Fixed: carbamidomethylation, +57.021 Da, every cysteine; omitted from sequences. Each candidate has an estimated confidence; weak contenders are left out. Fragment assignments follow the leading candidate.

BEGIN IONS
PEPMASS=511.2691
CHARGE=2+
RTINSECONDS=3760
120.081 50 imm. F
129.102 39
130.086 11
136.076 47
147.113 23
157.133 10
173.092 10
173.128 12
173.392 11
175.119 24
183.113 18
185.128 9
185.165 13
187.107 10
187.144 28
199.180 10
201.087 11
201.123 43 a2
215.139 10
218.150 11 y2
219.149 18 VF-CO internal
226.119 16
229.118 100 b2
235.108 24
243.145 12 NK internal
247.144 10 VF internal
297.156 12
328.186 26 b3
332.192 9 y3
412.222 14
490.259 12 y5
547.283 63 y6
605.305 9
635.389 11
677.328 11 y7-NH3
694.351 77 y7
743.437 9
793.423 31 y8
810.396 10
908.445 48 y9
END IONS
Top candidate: IDVFGSANKA (confidence 99%)
Mods: none
Theoretical neutral mass: 1020.5240 Da
Intensity explained: 56%
Bonds covered: 7 of 9
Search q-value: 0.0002
Order not fixed by the main ion series: S6-A7, K9-A10

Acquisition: Label-free metaproteomics of stool microbes from healthy volunteers and ulcerative colitis patients, run in parallel with 16S rRNA sequencing, to find proteins differing between the groups. A subset of samples was also enriched with a biotinylated fluorophosphonate probe to profile active serine hydrolases. Recorded for this sample: organism: human gut microbiota; material: fecal microbes (stool). Digested with trypsin. Precursors were fragmented using HCD; instrument: Orbitrap Fusion.